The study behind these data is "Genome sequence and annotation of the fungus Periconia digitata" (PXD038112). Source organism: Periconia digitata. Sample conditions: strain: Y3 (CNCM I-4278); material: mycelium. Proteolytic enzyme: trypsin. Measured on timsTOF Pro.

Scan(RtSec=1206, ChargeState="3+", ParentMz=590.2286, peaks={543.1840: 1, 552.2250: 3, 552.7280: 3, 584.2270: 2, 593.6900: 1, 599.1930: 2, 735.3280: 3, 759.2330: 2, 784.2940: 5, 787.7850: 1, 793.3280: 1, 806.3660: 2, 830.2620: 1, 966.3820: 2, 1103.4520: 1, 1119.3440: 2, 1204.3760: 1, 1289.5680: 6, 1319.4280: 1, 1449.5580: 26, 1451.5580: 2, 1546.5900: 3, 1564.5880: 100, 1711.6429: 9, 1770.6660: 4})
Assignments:
735.3280 y(6)
806.3660 y(7) +A
966.3820 y(8) +C(cam)
1103.4520 y(9) +H
552.2250 y(9)^2
1449.5580 y(11) +C(cam)W
1564.5880 y(12) +D
1711.6429 y(13) +F
1546.5900 y(12)-18
584.2270 precursor-18^3
552.7280 y(9)^2 M+1
Match: GFDC(cam)WHC(cam)AC(cam)EAEVK [fairly high, 90%]
Mods: carbamidomethylation on C4, carbamidomethylation on C7 and carbamidomethylation on C9 | Elemental formula: C74H105N21O24S3 | Mass error: -9.2 ppm | Explained intensity: 83% | Backbone bonds with an ion: 7 of 13 | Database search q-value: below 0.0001 | Organism: Periconia digitata